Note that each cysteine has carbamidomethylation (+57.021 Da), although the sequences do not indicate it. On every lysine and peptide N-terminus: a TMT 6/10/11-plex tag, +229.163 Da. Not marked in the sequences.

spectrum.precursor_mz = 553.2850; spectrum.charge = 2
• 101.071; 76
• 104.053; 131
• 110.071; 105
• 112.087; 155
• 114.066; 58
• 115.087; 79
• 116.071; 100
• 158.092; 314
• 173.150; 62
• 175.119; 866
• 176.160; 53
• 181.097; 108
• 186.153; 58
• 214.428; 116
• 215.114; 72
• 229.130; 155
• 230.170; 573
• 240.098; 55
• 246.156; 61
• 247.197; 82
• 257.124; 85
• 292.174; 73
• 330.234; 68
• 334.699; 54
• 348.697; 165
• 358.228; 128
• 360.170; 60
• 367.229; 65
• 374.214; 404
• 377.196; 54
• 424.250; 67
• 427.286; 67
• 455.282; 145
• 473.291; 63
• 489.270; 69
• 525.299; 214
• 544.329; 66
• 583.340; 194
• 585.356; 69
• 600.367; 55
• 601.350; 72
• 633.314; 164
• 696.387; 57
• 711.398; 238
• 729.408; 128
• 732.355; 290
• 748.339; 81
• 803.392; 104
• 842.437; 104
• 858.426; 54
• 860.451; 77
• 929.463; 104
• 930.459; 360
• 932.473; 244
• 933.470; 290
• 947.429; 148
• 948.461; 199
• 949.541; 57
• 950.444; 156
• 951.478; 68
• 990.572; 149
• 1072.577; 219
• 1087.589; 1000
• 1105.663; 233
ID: QMQDAAGR - probable
Modified residues: only the fixed ones | Formula: C41[13C]4H77N14[15N]O15S | Precursor mass error: +0.5 ppm | Intensity explained: 33% | Bonds covered: 5 of 7 | Observed mass: 1104.555 Da
Annotation:
* 101.07 = imm(Q)
* 104.05 = imm(M)
* 112.09 = imm(R-17)
* 158.09 = y_1-17
* 175.12 = y_1
* 215.11 = y_2-17
* 230.17 = whole tag
* 330.23 = a_1
* 358.23 = b_1
* 374.21 = y_4
* 489.27 = b_2
* 732.36 = b_4
* 748.34 = y_7
* 803.39 = b_5

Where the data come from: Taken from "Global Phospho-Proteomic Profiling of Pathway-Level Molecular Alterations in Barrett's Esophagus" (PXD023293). The biological source of the sample is Homo sapiens. Sample details: material: esophageal biopsy; multiplexed: Barrett's esophagus, paired adjacent normal and non-Barrett's control biopsies. Proteins were subjected to digestion with trypsin. The spectra were recorded on Q Exactive HF-X. Fragment m/z values are singly charged equivalents where a charge could be assigned, and as recorded otherwise.